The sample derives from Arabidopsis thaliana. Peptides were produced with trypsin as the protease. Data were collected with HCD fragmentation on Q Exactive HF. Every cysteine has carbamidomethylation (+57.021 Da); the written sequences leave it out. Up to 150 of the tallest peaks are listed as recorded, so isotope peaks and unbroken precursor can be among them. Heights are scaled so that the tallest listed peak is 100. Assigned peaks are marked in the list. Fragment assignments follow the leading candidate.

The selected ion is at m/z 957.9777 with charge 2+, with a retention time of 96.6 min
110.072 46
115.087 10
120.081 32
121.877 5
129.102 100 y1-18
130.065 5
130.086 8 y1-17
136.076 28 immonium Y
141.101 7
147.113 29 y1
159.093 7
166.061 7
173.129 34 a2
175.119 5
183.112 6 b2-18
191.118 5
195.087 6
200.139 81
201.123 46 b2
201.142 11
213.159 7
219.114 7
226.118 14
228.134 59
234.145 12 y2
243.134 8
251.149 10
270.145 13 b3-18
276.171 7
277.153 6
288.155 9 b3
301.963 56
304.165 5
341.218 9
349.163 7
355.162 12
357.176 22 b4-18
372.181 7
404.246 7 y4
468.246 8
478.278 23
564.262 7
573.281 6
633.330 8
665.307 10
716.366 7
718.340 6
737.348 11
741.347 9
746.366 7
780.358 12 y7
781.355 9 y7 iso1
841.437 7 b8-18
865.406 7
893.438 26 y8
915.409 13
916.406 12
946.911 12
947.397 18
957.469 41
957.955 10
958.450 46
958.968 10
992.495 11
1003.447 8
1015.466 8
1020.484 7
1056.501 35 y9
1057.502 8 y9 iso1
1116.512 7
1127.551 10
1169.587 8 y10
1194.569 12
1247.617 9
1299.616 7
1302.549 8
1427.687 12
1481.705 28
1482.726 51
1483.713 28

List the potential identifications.
- SLSSLEELYLM[Oxidation]NDGISK, highly likely, 90%

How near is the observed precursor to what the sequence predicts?
Since the calculated m/z is 957.9719, the error works out to +6.1 ppm.

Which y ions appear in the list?
y1, y2, y4, y7, y8, y9 and y10.

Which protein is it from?
RAN GTPase-activating protein 2 (RANGAP2, Q9M651), residues 240 to 256; number of other genes with the same peptide: 1.